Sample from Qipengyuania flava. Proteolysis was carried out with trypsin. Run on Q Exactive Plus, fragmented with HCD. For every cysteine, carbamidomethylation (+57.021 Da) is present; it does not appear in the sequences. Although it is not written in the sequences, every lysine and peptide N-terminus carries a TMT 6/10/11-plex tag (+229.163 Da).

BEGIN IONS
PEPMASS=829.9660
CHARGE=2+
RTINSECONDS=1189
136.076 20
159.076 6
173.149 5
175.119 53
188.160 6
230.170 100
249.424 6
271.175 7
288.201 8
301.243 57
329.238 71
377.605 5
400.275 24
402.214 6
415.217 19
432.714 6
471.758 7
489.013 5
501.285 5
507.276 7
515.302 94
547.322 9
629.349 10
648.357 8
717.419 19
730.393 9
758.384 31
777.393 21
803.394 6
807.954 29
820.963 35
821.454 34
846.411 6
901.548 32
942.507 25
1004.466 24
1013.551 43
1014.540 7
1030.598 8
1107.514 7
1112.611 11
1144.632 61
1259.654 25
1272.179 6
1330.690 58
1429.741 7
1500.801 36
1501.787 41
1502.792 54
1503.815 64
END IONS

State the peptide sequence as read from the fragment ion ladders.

A neutral mass of 1657.917 Da follows from the precursor at m/z 829.9660 with charge 2+.

y series, C-terminal end first, starting from the mass of water plus a proton (19.018):
y1 175.119: +156.101 = R
y2 288.201: +113.082 = L/I
y 547.322: +259.121 = a stretch that the mass alone does not identify
y 717.419: +170.097 = tentatively A + V, or G + L/I, order unknown
y 901.548: +184.129 = tentatively A + L/I, order unknown
y 1030.598: +129.050 = E
y 1144.632: +114.034 = N
y 1259.654: +115.022 = D
y 1330.690: +71.036 = A
Remaining mass between the last y ion and MH+: 328.23 = V with the terminal +229.16

b series read N-terminus first; origin at a proton (1.007):
b1 329.238: +328.231 = V with the terminal +229.16
b2 400.275: +71.037 = A
b3 515.302: +115.027 = D
b4 629.349: +114.047 = N
b5 758.384: +129.035 = E
b7 942.507: +184.123 = tentatively A + L/I, order unknown
b8 1013.551: +71.044 = A
b9 1112.611: +99.060 = V

Together the steps give VADNE[184.123 Da]AV[259.121 Da]LR, with each open stretch written as its mass. L is written for L/I.

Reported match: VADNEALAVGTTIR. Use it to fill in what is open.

184.123 Da is AL, whose residues add up to 184.121.
259.121 Da is GTT, whose residues add up to 259.117.
The peptide's calculated mass is 1657.920 Da.

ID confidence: 0.99
Identified fragments:
m/z 175.119: y1
m/z 288.201: y2
m/z 547.322: y5
m/z 717.419: y7
m/z 901.548: y9
m/z 1030.598: y10
m/z 1144.632: y11
m/z 1259.654: y12
m/z 1330.690: y13
m/z 329.238: b1
m/z 400.275: b2
m/z 515.302: b3
m/z 629.349: b4
m/z 758.384: b5
m/z 942.507: b7
m/z 1013.551: b8
m/z 1112.611: b9
m/z 271.175: y2-NH3
m/z 507.276: y10-NH3++
m/z 301.243: a1
m/z 730.393: a5
m/z 820.963: precursor-H2O++
m/z 821.454: precursor-NH3++
m/z 159.076: int. GT
m/z 230.170: cleaved tag
Probably mixed in: GDVFESAGDGYSAGGSLNTGENR (3+, m/z 830.38): b3 501.285, b4 648.357, b5 777.393, y7 803.394, b9 1107.514